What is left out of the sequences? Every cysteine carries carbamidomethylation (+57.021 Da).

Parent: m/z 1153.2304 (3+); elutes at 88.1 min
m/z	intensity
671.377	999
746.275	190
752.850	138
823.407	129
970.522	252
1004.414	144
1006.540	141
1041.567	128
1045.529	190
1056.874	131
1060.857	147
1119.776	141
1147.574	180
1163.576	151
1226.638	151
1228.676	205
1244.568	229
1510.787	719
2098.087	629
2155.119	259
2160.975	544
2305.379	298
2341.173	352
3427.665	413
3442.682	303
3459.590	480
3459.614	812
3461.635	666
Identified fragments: 671.377 is y7 | 970.522 is y10 +ADL | 1041.567 is y11 +A | 1226.638 is y13 +GQ | 1510.787 is y16 +NVA | 2098.087 is y22 | 2341.173 is y24 +GW | 1004.414 is b10 | 2160.975 is b21
ID: SADPQDMSTALGWSTSNVVNVAGQAADLPDAAVAK 90%
Chemical formula: C146H233N41O54S
Calculated mass: 3456.6467 Da
Error: +6.5 ppm
Neutral mass: 3456.669 Da

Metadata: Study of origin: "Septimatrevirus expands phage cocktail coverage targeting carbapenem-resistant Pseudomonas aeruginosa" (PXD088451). enzyme=trypsin. Which instrument? timsTOF HT.